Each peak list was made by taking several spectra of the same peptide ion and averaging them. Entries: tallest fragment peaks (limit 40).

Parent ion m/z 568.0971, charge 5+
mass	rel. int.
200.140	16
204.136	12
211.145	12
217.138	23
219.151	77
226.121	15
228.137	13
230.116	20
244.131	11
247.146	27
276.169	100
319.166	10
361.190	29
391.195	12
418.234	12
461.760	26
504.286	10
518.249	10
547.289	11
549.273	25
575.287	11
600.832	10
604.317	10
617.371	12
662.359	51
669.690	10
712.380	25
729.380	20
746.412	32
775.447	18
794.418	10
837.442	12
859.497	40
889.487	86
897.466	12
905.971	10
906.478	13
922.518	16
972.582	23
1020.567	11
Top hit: LNKGQMSAPVHSSFGWHLIELLDTR
Match probability: 90%
Modified residues: none
Theoretical neutral mass: 2835.4490 Da
Share of listed intensity explained: 39%
Bond coverage: 11 of 24
Protein's organism: Escherichia coli
Residues whose order the peaks leave open: L1-N2, K3-A8, P9-V10, S12-H17, T24-R25
Peak annotations:
276.169  y2
391.195  y3
504.286  y4
617.371  y5
746.412  y6
859.497  y7
972.582  y8
837.442  y14++
905.971  y15++
604.317  y15+++
669.690  y17+++
228.137  b2
244.131  y4-NH3++
729.380  y6-NH3
897.466  y15-NH3++
200.140  a2
906.478  y15++ isotope

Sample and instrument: In terms of species, the sample is from Escherichia coli. Note that fragmentation was by HCD.